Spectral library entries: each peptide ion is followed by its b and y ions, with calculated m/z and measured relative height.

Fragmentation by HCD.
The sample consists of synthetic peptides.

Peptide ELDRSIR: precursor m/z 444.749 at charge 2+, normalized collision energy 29
(175.119 708) "y1"
(243.134 52) "b2"
(266.172 1000) "y4^2+"
(288.203 74) "y2"
(323.685 122) "y5^2+"
(375.235 345) "y3"
(380.227 620) "y6^2+"
(601.294 106) "b5"
(646.363 43) "y5"
(714.378 246) "b6"

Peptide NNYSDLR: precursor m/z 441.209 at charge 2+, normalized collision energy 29
(175.119 166) "y1"
(229.093 259) "b2"
(288.203 1000) "y2"
(327.166 12) "y5^2+"
(392.156 50) "b3"
(403.230 292) "y3"
(490.262 576) "y4"
(653.325 548) "y5"
(767.368 86) "y6"

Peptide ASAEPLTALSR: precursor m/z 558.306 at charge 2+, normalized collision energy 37
(159.076 97) "b2"
(175.119 55) "y1"
(230.114 61) "b3"
(262.151 33) "y2"
(359.156 24) "b4"
(375.235 44) "y3"
(379.232 74) "y7^2+"
(446.272 93) "y4"
(547.320 254) "y5"
(660.404 128) "y6"
(757.457 1000) "y7"
(854.462 6) "b9"
(886.499 84) "y8"
(957.536 76) "y9"
(1044.568 10) "y10"

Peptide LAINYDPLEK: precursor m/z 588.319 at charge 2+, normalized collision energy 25
(147.113 59) "y1"
(185.128 624) "b2"
(276.155 48) "y2"
(298.213 139) "b3"
(382.695 2) "y6^2+"
(389.239 11) "y3"
(412.255 71) "b4"
(439.716 37) "y7^2+"
(486.292 463) "y4"
(496.258 480) "y8^2+"
(531.777 38) "y9^2+"
(575.319 29) "b5"
(601.319 260) "y5"
(690.346 47) "b6"
(764.383 477) "y6"
(787.398 6) "b7"
(878.425 1000) "y7"
(900.483 10) "b8"
(991.509 495) "y8"
(1029.525 15) "b9"
(1062.547 176) "y9"

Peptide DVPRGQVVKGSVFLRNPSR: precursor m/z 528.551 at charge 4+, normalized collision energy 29
(175.119 43) "y1"
(180.106 4) "y3^2+"
(215.103 83) "b2"
(327.172 26) "b6^2+"
(359.204 24) "y3"
(359.205 24) "y9^3+"
(376.706 27) "b7^2+"
(420.911 100) "y11^3+"
(426.240 8) "b8^2+"
(445.254 11) "y7^2+"
(453.933 35) "y12^3+"
(473.247 18) "y4"
(486.956 11) "y13^3+"
(494.788 20) "y8^2+"
(518.799 14) "b10^2+"
(538.304 97) "y9^2+"
(546.986 16) "b15^3+"
(548.650 11) "y15^3+"
(566.815 618) "y10^2+"
(585.000 16) "b16^3+"
(600.683 14) "y16^3+"
(611.849 6) "b12^2+"
(630.862 540) "y11^2+"
(633.034 1000) "y17^3+"
(646.362 21) "b18^3+"
(653.337 95) "b6"
(680.396 137) "y12^2+"
(685.383 14) "b13^2+"
(729.931 7) "y13^2+"
(752.405 143) "b7"
(822.471 7) "y15^2+"
(851.473 96) "b8"

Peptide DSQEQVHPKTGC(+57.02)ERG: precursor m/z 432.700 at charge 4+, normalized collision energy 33
(203.066 126) "b2"
(232.140 45) "y2"
(347.835 98) "y9^3+"
(404.193 96) "y7^2+"
(452.719 1000) "y8^2+"
(466.558 52) "y12^3+"
(521.248 432) "y9^2+"
(570.783 104) "y10^2+"
(578.235 147) "y5"
(634.812 130) "y11^2+"
(679.283 385) "y6"
(699.333 118) "y12^2+"
(807.378 83) "y7"
(904.431 302) "y8"

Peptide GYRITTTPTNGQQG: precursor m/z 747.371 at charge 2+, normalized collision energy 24
(204.098 273) "y2"
(332.156 48) "y3"
(377.193 58) "b3"
(389.178 52) "y4"
(490.277 138) "b4"
(581.796 77) "b11^2+"
(591.325 160) "b5"
(604.269 51) "y6"
(637.328 73) "y12^2+"
(645.826 134) "b12^2+"
(692.373 203) "b6"
(701.321 815) "y7"
(709.855 286) "b13^2+"
(793.420 1000) "b7"
(802.369 105) "y8"
(991.521 161) "b9"
(1105.564 255) "b10"
(1162.585 123) "b11"
(1290.644 405) "b12"

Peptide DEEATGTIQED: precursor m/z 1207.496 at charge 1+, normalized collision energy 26
(245.077 159) "b2"
(374.119 457) "b3"
(391.146 620) "y3"
(445.157 524) "b4"
(504.230 320) "y4"
(546.204 649) "b5"
(603.226 204) "b6"
(662.299 321) "y6"
(704.273 1000) "b7"
(763.347 582) "y7"
(817.357 461) "b8"
(834.384 275) "y8"
(945.416 290) "b9"
(1074.459 403) "b10"

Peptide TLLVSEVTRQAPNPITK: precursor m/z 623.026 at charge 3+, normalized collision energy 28
(147.113 13) "y1"
(215.139 331) "b2"
(248.160 39) "y2"
(328.223 125) "b3"
(335.200 2) "y6^2+"
(427.292 18) "b4"
(458.297 34) "y4"
(512.799 7) "y9^2+"
(563.322 15) "y10^2+"
(564.325 6) "b10^2+"
(572.340 3) "y5"
(612.857 38) "y11^2+"
(669.393 57) "y6"
(677.378 49) "y12^2+"
(720.894 493) "y13^2+"
(740.430 10) "y7"
(753.917 10) "b14^2+"
(770.428 521) "y14^2+"
(826.970 1000) "y15^2+"
(868.489 7) "y8"
(883.512 26) "y16^2+"